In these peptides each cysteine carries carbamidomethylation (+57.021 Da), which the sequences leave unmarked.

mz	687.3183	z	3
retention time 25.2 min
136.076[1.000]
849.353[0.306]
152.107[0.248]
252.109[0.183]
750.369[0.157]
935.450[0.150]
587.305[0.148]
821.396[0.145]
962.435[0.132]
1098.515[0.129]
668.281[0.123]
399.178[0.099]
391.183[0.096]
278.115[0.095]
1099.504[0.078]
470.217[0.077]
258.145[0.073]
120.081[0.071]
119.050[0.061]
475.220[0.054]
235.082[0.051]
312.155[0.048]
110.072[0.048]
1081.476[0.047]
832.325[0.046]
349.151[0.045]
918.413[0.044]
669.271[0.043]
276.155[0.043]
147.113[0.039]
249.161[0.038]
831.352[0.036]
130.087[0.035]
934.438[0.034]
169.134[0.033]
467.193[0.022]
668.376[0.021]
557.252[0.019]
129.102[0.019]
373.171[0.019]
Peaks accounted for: 110.07: immonium H; 120.08: immonium F; 129.10: y1-H2O; 130.09: y1-NH3; 136.08: immonium Y; 147.11: y1; 235.08: b2-NH3; 252.11: b2; 258.15: y2-H2O; 276.16: y2; 278.12: int YN; 312.16: int K[Crotonyl]D; 349.15: int YNA; 373.17: y3-H2O; 391.18: y3; 399.18: b3; 470.22: b4; 475.22: int YK[Crotonyl]D; 557.25: b5; 587.31: y4; 668.28: b6-H2O; 669.27: b6-NH3; 750.37: y5; 821.40: y6; 831.35: b7-H2O; 832.33: b7-NH3; 849.35: b7; 918.41: y7-NH3; 934.44: a8; 935.45: y7; 962.44: b8; 1081.48: y8-NH3; 1098.52: y8
ID: NHFASEYIYNAYK[Crotonyl]DEK
ID confidence: 99%
Formula: C95H130N22O30; Calculated mass: 2058.9323 Da; Mass error: +0.4 ppm; Intensity explained: 88%; Protein: Bifunctional aldehyde-alcohol dehydrogenase AdhE (adhE, P0A9Q8); Location: 69-84; Neutral mass: 2058.933 Da

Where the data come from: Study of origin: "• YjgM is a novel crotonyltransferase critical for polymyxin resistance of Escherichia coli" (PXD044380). Source species: Escherichia coli. The sample: material: whole-cell protein; genotype: wild type; extract: crotonyl-lysine peptide enrichment. Protease: trypsin. How were the spectra acquired? On Q Exactive, using HCD.